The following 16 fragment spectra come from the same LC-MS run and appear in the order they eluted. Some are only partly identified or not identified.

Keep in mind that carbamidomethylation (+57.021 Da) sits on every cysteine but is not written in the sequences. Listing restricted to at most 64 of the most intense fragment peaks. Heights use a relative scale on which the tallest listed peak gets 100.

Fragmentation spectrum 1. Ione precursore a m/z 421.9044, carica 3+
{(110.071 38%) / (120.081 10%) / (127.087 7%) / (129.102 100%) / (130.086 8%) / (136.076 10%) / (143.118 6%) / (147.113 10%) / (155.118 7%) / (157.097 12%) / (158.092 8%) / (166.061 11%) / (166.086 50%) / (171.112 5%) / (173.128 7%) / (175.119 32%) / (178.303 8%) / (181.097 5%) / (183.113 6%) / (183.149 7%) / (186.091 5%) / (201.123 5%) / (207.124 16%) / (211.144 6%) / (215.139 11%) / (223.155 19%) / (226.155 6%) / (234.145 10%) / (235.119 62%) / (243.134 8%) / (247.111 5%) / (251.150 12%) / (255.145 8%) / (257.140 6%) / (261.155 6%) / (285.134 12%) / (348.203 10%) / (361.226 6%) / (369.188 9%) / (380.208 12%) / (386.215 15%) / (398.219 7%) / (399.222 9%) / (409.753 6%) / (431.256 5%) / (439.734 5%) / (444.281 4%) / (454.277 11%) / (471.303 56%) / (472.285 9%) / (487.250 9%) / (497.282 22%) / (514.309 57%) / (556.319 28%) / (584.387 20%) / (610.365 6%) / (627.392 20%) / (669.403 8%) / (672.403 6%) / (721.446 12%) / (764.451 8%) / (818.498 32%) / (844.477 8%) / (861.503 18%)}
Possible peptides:
1. GVVM[Oxidation]PHIPK[Carbamyl]AR 0.85
2. anything else 0.15
PTMs: oxidation on M4 and carbamylation on K9; Chemical formula: C55H94N18O14S; Theoretical neutral mass: 1262.6918 Da; Order taken from the database: G1-V2, V3-M4, P8-A10
Assigned peaks: imm. H 110.071; a2 129.102; b2 157.097; y1-NH3 158.092; y1 175.119; int PHI 348.203; y7++ 431.256; y4-NH3 497.282; y4 514.309; y5-NH3 610.365; y5 627.392; y6 764.451; y7-NH3 844.477; y7 861.503

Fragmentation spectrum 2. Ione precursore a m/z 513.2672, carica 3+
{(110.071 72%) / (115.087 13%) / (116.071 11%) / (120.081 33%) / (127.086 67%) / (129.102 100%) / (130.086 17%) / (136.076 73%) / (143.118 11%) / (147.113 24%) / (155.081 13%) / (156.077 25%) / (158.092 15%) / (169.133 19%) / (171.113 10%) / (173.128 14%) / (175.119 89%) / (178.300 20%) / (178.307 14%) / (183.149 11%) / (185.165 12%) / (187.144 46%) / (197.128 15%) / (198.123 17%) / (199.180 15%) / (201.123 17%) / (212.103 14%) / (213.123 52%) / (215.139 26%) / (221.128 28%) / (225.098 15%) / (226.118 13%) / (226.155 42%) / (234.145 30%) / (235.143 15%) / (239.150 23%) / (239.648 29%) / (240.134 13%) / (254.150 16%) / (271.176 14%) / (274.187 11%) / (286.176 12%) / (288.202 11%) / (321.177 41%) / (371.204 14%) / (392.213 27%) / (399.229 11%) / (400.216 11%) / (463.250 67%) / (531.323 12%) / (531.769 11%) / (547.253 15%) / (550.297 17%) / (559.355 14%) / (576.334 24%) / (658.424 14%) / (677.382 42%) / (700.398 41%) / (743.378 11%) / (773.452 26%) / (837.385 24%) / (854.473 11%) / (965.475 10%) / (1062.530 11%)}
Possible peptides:
1. K[Carbamyl]VEM[Oxidation]ASGVTIAASSK 0.90
PTMs: carbamylation on K1 and oxidation on M4; Chemical formula: C63H112N18O24S; Theoretical neutral mass: 1536.7818 Da; Source protein: Large ribosomal subunit protein uL6 (O3P69_010781, A0AAW0THZ8); Order taken from the database: K1-V2, A5-V8
Assigned peaks: b2-H2O++ 127.086; y1-H2O 129.102; y1-NH3 130.086; y1 147.113; y2 234.145; b2-NH3 254.150; b2 271.176; int TIA 286.176; y3 321.177; y4 392.213; b3 400.216; y5 463.250; b4 547.253; y6 576.334; y7 677.382

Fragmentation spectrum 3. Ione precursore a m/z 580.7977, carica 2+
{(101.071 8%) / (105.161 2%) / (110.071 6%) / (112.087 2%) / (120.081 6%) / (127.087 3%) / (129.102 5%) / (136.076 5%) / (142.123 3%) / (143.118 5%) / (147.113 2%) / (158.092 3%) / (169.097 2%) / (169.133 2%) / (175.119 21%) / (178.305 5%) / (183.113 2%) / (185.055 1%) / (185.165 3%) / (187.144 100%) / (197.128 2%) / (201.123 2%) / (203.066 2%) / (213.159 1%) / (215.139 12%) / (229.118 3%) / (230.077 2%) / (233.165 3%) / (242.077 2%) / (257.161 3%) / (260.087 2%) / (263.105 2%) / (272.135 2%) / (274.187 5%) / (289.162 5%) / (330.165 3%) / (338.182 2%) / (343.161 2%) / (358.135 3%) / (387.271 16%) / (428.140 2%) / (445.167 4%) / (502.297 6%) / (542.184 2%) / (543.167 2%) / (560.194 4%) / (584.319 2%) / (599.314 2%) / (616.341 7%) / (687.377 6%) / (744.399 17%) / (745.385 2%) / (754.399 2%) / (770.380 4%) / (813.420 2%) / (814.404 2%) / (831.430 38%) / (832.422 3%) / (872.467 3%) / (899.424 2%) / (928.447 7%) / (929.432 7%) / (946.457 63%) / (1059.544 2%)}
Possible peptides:
1. TLN[Deamidated]SGANDIVR 0.99
PTMs: deamidation on N3; Chemical formula: C47H81N15O19; Theoretical neutral mass: 1159.5833 Da; Source protein: Cryptocyanin (O3P69_003807, A0AAW0UFM7); Order taken from the database: none
Assigned peaks: imm. R-NH3 112.087; y1-NH3 158.092; y1 175.119; int N[Deamidated]S-H2O 185.055; int IV-CO 185.165; a2 187.144; b2-H2O 197.128; int LN[Deamidated]-CO 201.123; int N[Deamidated]S 203.066; int IV 213.159; b2 215.139; int LN[Deamidated] 229.118; int ND 230.077; int N[Deamidated]SG-H2O 242.077; y2-NH3 257.161; int N[Deamidated]SG 260.087; y2 274.187; b3 330.165; int NDI 343.161; int GAND 358.135; y3 387.271; y4 502.297; y5-NH3 599.314; y5 616.341; y6 687.377; y7 744.399; y8-H2O 813.420; y8-NH3 814.404; y8 831.430; y9-H2O 928.447; y9-NH3 929.432; y9 946.457; y10 1059.544

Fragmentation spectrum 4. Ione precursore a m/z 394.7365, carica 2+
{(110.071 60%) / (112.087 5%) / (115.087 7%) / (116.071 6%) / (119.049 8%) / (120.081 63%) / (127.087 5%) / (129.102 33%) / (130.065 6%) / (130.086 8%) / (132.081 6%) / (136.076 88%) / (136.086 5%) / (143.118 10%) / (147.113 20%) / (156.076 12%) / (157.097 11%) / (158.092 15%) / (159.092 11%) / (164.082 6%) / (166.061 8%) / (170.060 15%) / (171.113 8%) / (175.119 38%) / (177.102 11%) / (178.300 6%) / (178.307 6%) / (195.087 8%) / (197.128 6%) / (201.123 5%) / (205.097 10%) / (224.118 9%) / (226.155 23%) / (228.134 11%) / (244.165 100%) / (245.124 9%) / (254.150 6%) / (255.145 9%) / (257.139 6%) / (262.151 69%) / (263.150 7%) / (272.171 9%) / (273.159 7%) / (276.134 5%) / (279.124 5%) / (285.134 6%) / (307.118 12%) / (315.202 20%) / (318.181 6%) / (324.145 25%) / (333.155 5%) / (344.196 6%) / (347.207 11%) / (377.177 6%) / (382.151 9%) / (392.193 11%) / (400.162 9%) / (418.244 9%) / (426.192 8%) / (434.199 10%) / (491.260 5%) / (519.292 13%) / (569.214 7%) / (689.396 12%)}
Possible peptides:
1. [Carbamyl]-ALFAVPK 0.85
2. anything else 0.15
PTMs: carbamylation on the N-terminus; Chemical formula: C38H61N9O9; Theoretical neutral mass: 787.4592 Da; Source protein: Cleavage and polyadenylation specificity factor subunit 5 (O3P69_003389, A0AAW0UGI0); Order taken from the database: A1-L2, F3-V5
Assigned peaks: imm. F 120.081; y1-H2O 129.102; y1-NH3 130.086; y1 147.113; y2-H2O 226.155; b2 228.134; y2 244.165; int FAV 318.181; a3 347.207

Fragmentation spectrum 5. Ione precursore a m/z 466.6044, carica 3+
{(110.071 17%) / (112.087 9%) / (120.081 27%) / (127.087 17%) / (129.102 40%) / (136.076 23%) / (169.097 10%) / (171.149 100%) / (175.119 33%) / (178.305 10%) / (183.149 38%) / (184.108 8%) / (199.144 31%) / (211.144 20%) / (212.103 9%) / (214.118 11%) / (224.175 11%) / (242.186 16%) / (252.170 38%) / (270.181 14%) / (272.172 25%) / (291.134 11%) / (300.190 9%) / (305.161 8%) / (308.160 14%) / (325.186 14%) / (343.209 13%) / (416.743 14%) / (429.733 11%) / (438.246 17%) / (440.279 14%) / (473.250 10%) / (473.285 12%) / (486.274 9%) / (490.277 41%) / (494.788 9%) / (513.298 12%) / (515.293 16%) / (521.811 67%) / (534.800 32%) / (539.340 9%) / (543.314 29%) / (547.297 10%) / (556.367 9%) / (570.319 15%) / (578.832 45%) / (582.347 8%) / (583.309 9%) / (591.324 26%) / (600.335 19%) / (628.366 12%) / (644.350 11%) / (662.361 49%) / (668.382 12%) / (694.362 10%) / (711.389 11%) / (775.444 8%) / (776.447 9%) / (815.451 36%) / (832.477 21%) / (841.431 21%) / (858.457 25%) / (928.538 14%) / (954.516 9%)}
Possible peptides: not identified

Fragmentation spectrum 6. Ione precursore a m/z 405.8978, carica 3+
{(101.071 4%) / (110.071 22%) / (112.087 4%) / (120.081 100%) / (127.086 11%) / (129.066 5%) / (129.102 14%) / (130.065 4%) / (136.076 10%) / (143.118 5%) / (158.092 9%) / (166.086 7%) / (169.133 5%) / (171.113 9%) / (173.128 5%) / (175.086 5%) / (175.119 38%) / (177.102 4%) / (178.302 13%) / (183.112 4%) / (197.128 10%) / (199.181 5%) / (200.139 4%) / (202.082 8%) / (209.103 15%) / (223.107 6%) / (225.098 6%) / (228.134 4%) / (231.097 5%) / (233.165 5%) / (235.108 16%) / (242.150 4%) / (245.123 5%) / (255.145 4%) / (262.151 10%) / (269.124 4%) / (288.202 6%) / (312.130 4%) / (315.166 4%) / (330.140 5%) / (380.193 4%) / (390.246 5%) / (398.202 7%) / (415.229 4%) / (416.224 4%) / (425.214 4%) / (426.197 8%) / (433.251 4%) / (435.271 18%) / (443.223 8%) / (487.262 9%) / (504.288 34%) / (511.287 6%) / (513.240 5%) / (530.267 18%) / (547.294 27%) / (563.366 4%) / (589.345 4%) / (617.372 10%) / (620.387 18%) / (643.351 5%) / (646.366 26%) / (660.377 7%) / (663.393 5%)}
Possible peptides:
1. IGASNLLNK[Carbamyl]SR 0.90
PTMs: carbamylation on K9; Chemical formula: C50H90N18O17; Theoretical neutral mass: 1214.6731 Da; Source protein: Uncharacterized protein (O3P69_015884, A0AAW0T7W8); Order taken from the database: I1-G2, S4-N5
Assigned peaks: imm. R-NH3 112.087; a2 143.118; y1-NH3 158.092; b2 171.113; y1 175.119; b3 242.150; y2-NH3 245.123; y2 262.151; int SNL 315.166; int GASN 330.140; a5 415.229; y3-NH3 416.224; b5-H2O 425.214; b5-NH3 426.197; y3 433.251; b5 443.223; y4-NH3 530.267; y4 547.294; y5-NH3 643.351; y5 660.377

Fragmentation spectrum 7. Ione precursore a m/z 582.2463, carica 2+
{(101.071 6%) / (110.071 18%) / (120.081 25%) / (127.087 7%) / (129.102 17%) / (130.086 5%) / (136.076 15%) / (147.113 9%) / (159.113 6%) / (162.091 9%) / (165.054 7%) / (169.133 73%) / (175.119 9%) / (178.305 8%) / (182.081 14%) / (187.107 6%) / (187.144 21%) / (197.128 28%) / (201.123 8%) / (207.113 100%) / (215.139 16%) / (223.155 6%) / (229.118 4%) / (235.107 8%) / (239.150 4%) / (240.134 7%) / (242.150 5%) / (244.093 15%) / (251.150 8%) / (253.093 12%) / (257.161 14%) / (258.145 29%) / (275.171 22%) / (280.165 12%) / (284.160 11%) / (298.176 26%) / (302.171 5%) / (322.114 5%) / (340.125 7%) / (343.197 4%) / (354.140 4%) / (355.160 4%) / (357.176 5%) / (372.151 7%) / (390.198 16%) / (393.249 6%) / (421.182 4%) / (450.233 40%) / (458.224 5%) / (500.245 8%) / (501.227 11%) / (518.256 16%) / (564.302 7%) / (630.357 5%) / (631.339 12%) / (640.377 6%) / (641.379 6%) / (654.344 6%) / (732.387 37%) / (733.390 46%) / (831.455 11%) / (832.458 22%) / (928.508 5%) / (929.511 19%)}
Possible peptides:
1. DHSVEEGLDY 0.45
2. anything else 0.55
Assigned peaks: imm. H 110.071; imm. Y 136.076; y1 182.081; b2 253.093; b3-H2O 322.114; b3 340.125; b4-H2O 421.182

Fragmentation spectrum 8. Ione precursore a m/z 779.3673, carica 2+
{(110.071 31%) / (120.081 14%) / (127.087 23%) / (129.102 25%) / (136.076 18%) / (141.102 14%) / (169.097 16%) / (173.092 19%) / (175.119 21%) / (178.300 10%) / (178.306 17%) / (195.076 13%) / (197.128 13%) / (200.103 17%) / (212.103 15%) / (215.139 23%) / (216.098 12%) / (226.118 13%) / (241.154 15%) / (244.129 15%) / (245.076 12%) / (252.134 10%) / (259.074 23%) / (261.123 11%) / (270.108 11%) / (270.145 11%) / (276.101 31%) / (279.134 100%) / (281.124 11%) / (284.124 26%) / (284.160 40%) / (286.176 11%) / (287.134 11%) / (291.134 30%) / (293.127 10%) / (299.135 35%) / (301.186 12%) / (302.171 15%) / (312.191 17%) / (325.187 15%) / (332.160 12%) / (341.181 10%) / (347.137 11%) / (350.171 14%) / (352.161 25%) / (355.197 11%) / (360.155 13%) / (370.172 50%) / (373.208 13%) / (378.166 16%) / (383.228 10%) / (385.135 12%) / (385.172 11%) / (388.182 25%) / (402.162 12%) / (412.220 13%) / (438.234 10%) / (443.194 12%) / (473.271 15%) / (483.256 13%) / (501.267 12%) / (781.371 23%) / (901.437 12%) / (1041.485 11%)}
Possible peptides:
1. GAM[Oxidation]QIPYPADTYSK 0.40
2. TPAAAASDEEAPSVEL 0.15
3. anything else 0.45
Assigned peaks (best match): y1-H2O 129.102; imm. Y 136.076; b3-CH4SO 212.103; b3 276.101; y7 781.371; y9 1041.485

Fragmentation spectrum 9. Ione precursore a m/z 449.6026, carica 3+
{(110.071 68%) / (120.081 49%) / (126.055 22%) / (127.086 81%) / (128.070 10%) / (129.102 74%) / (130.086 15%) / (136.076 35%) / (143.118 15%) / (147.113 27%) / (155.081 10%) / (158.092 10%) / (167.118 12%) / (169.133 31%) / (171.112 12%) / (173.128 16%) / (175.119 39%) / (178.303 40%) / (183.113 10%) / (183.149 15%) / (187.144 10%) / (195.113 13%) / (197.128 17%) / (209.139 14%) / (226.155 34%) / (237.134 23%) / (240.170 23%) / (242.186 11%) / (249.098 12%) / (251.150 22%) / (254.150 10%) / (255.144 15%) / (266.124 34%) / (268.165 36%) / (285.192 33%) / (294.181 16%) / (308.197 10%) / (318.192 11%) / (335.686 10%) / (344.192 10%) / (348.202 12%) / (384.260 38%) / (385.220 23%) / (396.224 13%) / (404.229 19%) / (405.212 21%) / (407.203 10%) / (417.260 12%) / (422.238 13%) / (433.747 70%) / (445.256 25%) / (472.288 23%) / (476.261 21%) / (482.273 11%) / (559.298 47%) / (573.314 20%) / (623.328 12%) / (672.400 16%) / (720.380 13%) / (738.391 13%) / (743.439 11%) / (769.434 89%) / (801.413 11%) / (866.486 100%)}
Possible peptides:
1. LK[Carbamyl]VPPPIHQFK 0.65
2. [Carbamyl]-LKVPPPIHQFK 0.20
Source protein: 60S ribosomal protein L7a (O3P69_005995, A0AAW0U953)
Assigned peaks (best match): imm. H 110.071; imm. F 120.081; y1-H2O 129.102; y1-NH3 130.086; y1 147.113; int PP-CO 167.118; int VP-CO 169.133; int PP 195.113; int VP 197.128; int IH 251.150; int HQ 266.124; b2-NH3 268.165; b2 285.192; y2 294.181; int PPI 308.197; int PIH 348.202; b3 384.260; y6++ 385.220; y3-H2O 404.229; y3-NH3 405.212; y3 422.238; y7++ 433.747; int PPIH 445.256; int PIHQ 476.261; y8++ 482.273; y4 559.298; int PPIHQ 573.314; int PIHQF 623.328; int PPIHQF 720.380; y6 769.434; y7 866.486

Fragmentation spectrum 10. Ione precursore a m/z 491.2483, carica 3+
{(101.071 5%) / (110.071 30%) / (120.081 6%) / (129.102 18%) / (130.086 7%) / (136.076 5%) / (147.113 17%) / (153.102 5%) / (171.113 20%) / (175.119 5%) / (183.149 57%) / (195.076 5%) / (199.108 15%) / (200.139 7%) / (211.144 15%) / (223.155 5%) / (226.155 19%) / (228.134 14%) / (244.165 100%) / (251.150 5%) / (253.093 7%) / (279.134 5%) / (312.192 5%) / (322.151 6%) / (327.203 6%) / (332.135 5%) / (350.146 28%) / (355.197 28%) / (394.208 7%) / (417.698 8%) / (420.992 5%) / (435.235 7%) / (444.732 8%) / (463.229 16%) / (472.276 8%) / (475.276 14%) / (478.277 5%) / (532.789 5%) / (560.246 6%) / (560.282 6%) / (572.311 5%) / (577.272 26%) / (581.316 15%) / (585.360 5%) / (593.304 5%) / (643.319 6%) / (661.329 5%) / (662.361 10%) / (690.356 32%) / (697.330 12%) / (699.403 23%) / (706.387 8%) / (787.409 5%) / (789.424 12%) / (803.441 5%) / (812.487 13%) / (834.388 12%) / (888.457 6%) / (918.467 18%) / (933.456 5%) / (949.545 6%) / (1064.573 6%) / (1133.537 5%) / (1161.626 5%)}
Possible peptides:
1. GAPIAEVHFRDPY 0.85
2. anything else 0.15
PTMs: none; Chemical formula: C68H98N18O19; Theoretical neutral mass: 1470.7256 Da; Source protein: Large ribosomal subunit protein uL2 (O3P69_019233, A0AAW0SVU7); Order taken from the database: G1-I4, A5-E6, F9-D11, P12-Y13
Assigned peaks: a2 101.071; imm. H 110.071; imm. F 120.081; imm. Y 136.076; y2 279.134; y6++ 417.698; y5 697.330; y6 834.388; y7 933.456; y9 1133.537

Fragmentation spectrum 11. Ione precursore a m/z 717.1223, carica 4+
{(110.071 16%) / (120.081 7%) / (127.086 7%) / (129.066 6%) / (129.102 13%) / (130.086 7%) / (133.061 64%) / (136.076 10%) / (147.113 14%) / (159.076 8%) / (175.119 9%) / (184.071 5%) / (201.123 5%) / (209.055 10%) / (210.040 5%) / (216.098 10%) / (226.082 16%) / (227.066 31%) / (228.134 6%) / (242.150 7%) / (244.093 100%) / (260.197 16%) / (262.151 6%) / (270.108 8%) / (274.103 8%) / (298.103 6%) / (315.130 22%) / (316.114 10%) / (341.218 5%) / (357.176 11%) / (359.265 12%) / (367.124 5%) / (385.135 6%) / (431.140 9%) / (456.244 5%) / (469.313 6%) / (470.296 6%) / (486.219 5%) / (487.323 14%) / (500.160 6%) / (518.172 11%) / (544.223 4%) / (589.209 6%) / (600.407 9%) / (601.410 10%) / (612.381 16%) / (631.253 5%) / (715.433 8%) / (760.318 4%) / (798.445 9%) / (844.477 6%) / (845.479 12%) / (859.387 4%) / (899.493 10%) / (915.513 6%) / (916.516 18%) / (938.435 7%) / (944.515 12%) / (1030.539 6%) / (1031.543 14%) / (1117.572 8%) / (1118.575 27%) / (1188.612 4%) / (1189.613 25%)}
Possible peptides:
1. IYHTEFNPPRVPGKDDVTGEPLVQR selected as M+1 0.60
2. anything else 0.40
Assigned peaks: imm. H 110.071; imm. F 120.081; imm. Y 136.076; y1 175.119; y5 612.381; y7 798.445; y8 899.493

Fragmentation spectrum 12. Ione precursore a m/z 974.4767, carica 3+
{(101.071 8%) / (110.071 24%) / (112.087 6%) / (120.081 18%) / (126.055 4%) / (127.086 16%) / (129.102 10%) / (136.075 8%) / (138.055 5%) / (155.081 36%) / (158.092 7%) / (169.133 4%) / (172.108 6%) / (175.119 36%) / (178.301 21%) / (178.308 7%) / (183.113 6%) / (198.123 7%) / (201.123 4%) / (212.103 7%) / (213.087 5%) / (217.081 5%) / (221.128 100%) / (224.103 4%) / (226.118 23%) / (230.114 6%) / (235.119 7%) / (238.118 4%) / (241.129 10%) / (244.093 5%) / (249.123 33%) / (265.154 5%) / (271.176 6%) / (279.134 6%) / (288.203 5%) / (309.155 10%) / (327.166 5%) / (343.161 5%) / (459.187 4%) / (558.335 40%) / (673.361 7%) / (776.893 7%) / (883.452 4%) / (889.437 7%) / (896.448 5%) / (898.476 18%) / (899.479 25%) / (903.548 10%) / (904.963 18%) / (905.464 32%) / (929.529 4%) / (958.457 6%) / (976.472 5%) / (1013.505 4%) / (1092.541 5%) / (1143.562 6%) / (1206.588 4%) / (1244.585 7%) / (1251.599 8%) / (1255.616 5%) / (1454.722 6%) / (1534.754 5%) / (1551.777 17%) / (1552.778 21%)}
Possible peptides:
1. TFVPGATGTTDTRPPLGQM[Oxidation]SSEDQAAIR selected as M+1 0.90
PTMs: oxidation on M19; Chemical formula: C122H198N36O45S; Theoretical neutral mass: 2919.4032 Da; Source protein: Probable U2 small nuclear ribonucleoprotein A' (O3P69_010150, A0AAW0TSY5); Order taken from the database: T1-F2, V3-M19, S21-E22, Q24-A26
Assigned peaks: imm. Q 101.071; imm. R-NH3 112.087; imm. F 120.081; y1-NH3 158.092; y1 175.119; int GAT-H2O 212.103; a2 221.128; int PGA 226.118; int GAT 230.114; b2 249.123; y2-NH3 271.176; y2 288.203; int PGAT 327.166; y5 558.335; y6 673.361; y8 889.437; y9-H2O 958.457; y9 976.472; y12-CH4SO 1244.585; y14-CH4SO 1454.722; y15-CH4SO 1551.777; y15-CH4SO M+1 1552.778

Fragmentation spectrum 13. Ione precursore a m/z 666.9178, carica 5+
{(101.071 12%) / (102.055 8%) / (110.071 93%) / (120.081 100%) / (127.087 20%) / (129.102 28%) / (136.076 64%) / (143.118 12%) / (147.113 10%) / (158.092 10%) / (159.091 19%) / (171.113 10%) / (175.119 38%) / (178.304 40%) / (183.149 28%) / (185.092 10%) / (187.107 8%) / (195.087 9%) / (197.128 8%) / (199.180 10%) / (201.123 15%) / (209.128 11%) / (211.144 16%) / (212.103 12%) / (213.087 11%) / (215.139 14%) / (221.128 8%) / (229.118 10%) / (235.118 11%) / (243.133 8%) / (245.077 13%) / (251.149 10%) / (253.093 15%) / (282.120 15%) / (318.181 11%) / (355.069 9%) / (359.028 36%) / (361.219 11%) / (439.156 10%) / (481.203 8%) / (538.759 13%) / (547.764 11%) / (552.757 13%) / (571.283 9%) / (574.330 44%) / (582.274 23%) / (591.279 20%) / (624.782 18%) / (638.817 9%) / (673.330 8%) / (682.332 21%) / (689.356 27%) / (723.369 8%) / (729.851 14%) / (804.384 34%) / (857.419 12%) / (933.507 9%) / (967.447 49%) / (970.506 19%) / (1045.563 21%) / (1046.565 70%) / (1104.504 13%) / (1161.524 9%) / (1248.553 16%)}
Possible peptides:
1. EDIHDSRLQSLSQTFDPLSGHYDDGGVSVR 0.90
PTMs: none; Chemical formula: C141H216N42O52; Theoretical neutral mass: 3329.5549 Da; Source protein: Tyrosinase copper-binding domain-containing protein (O3P69_015327, A0AAW0T520); Order taken from the database: E1-D2, I3-Q9, L11-D16, P17-L18, G25-V27, S28-V29
Assigned peaks: imm. Q 101.071; a1 102.055; imm. H 110.071; imm. F 120.081; imm. Y 136.076; y1-NH3 158.092; y1 175.119; int PL-CO 183.149; int DP-CO 185.092; int VS 187.107; int GH 195.087; int SL 201.123; int PL 211.144; int DP 213.087; int DI 229.118; b2 245.077; int IH 251.149; int HD 253.093; int SGH 282.120; y3 361.219; int DIHD 481.203; b9-H2O++ 538.759; b9++ 547.764; y10++ 552.757; y6 574.330; b10-H2O++ 582.274; b10++ 591.279; y12++ 624.782; b11-H2O++ 638.817; b12-H2O++ 682.332; y7 689.356; y14++ 729.851; y8 804.384; y9 967.447; y10 1104.504; y11 1161.524; y12 1248.553

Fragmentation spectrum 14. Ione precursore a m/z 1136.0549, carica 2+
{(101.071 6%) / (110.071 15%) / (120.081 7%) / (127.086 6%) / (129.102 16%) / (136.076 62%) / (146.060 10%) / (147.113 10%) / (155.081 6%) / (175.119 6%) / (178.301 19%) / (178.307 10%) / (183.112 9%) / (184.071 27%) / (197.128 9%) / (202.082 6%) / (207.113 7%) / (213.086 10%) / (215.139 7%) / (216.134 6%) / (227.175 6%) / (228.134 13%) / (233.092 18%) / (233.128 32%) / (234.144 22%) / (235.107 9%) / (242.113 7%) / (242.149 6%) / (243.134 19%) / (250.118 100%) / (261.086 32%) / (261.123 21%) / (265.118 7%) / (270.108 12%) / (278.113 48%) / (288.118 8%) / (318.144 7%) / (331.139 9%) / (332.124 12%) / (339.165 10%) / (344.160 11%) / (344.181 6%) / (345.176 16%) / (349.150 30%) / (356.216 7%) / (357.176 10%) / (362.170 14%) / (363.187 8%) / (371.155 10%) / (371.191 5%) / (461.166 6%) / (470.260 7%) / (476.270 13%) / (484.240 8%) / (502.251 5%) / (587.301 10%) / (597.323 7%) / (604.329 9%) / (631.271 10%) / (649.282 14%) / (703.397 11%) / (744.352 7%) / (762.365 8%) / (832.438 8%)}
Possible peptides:
1. NYATDPYTGTELLEVQLESK 0.90
PTMs: none; Chemical formula: C100H155N23O37; Theoretical neutral mass: 2270.0954 Da; Source protein: Uncharacterized protein (O3P69_006805, A0AAW0U1C5); Order taken from the database: N1-Y2, T4-L13
Assigned peaks: imm. Q 101.071; y1-H2O 129.102; imm. Y 136.076; y1 147.113; int YA-CO 207.113; int DP 213.086; int EL-CO 215.139; y2-H2O 216.134; int LL 227.175; int VQ 228.134; int PY-CO 233.128; y2 234.144; int YA 235.107; int QL 242.149; int EL 243.134; a2 250.118; b2-NH3 261.086; int PY 261.123; int YT 265.118; int ATD-H2O 270.108; b2 278.113; int ATD 288.118; b3-H2O 331.139; b3-NH3 332.124; int EVQ-H2O 339.165; int PYT-H2O 344.160; int TEL 344.181; y3-H2O 345.176; b3 349.150; int ELL 356.216; int EVQ 357.176; int PYT 362.170; y3 363.187; int QLE 371.191; int LEVQ 470.260; y4 476.270; y5-NH3 587.301; y5 604.329; int PYTGTE 649.282; y6 703.397; y7 832.438

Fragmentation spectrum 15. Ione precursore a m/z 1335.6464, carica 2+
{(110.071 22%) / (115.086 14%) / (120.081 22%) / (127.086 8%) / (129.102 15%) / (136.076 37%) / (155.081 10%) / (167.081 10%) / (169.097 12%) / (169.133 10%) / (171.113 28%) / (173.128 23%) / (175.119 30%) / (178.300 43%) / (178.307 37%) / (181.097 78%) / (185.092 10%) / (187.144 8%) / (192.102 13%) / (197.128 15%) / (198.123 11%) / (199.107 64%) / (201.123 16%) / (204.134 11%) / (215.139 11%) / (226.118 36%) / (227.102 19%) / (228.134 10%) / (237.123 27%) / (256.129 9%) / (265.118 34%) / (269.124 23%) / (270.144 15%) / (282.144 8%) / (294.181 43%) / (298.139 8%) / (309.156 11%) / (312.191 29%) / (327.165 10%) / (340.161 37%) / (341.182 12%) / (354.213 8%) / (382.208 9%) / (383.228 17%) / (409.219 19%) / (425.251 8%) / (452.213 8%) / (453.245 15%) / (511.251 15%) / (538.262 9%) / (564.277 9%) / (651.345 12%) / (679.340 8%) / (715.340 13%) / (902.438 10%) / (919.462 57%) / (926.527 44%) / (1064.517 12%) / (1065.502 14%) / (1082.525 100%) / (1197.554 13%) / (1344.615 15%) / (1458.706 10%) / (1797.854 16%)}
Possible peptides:
1. YTPTLAPEPQNLFDYPGNLEFSR selected as M+1 0.80
2. YTPTLAPEPQN[Deamidated]LFDYPGNLEFSR 0.10
3. anything else 0.10
Source protein: Fibronectin type-III domain-containing protein (O3P69_016836, A0AAW0SYI4)
Assigned peaks (best match): imm. F 120.081; imm. Y 136.076; y1 175.119; a2 237.123; b2 265.118; int PGN 269.124; int PTL-H2O 294.181; int APE 298.139; int PTL 312.191; int PQN 340.161; int PGNL 382.208; int PTLA 383.228; y3 409.219; int PEPQ 452.213; int PQNL 453.245; int PGNLE 511.251; y4 538.262; y5 651.345; int PEPQNL 679.340; int PQNLFD 715.340; y8-NH3 902.438; y8 919.462; y9-H2O 1064.517; y9-NH3 1065.502; y9 1082.525; y10 1197.554; y11 1344.615

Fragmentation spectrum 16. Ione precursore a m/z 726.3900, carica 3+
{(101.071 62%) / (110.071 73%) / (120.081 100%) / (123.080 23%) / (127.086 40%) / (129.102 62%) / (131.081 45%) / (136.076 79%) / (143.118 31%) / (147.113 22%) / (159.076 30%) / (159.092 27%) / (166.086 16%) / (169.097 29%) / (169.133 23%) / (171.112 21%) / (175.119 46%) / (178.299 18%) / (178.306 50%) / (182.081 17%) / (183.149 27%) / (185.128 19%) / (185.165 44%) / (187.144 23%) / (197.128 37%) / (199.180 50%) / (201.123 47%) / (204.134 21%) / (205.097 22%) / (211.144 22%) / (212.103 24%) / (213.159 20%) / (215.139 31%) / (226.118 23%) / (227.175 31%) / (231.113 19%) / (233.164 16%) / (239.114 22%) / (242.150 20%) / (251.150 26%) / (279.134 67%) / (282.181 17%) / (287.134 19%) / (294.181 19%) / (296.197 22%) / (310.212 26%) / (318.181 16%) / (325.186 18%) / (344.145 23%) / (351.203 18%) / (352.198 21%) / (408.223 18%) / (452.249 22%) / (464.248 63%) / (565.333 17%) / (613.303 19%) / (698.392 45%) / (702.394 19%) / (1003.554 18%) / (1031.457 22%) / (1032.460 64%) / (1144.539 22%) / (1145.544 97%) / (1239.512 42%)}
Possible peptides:
1. SAQFGIILDDISITHLTFGK selected as M+1 0.90
PTMs: none; Chemical formula: C100H158N24O30; Theoretical neutral mass: 2175.1576 Da; Order taken from the database: S1-A2, F4-I11, S12-T14
Assigned peaks: imm. Q 101.071; imm. H 110.071; imm. F 120.081; y1-H2O 129.102; a2 131.081; y1 147.113; b2 159.076; y2 204.134; b3 287.134; y3 351.203; y4 452.249; y5 565.333; y6 702.394; y9 1003.554

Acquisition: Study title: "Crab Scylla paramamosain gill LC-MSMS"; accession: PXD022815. Sample: Scylla paramamosain. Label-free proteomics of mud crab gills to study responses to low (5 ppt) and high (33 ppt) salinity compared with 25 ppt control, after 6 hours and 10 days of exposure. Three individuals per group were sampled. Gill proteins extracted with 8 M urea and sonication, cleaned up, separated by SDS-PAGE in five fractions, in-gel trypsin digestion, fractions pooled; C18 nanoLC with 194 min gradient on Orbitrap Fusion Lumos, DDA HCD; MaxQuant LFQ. The peptides result from digestion with trypsin. Run on Orbitrap Fusion Lumos, fragmented with HCD.